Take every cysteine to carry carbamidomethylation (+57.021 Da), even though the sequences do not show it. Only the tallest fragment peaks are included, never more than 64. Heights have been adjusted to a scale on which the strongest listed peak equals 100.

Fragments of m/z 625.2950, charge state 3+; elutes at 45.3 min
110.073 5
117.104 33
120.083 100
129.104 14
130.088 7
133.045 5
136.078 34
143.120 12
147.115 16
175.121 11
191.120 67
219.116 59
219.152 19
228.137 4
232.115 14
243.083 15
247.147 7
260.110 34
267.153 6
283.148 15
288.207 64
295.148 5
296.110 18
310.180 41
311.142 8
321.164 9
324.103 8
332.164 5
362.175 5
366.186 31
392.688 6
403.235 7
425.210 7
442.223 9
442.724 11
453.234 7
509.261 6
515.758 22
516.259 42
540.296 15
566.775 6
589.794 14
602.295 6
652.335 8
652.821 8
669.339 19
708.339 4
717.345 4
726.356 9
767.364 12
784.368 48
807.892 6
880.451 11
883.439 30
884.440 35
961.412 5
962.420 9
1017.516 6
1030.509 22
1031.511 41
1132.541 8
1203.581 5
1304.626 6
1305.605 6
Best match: VCYFTAN[Deamidated]HIDNIDYK (high, 99%)
Modified residues: deamidation on N7
Formula: C84H120N20O27S
Mass error: +14.9 ppm
Share of listed intensity explained: 33%
Bonds covered: 12 of 14
Species: Carnobacterium maltaromaticum
Order taken from the database: V1-C2, N11-I12
Interpreted peaks: 110.073 (immonium H) | 120.083 (immonium F) | 129.104 (y1-H2O) | 130.088 (y1-NH3) | 133.045 (immonium C(cam)) | 136.078 (immonium Y) | 147.115 (y1) | 232.115 (a2) | 260.110 (b2) | 310.180 (y2) | 425.210 (y3) | 509.261 (y8^2) | 566.775 (y9^2) | 602.295 (y10^2) | 652.335 (y5) | 652.821 (y11^2) | 717.345 (y12-H2O^2) | 726.356 (y12^2) | 767.364 (y6) | 807.892 (y13^2) | 880.451 (y7) | 1017.516 (y8) | 1132.541 (y9) | 1203.581 (y10) | 1304.626 (y11)

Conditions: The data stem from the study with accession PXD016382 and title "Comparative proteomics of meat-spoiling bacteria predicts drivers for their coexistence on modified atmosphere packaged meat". Experimental condition: material: bacterial cells; medium: meat simulation medium; time: exponential growth phase. Peptides were produced with trypsin as the protease. Instrument: Q Exactive HF-X (fragmentation by HCD).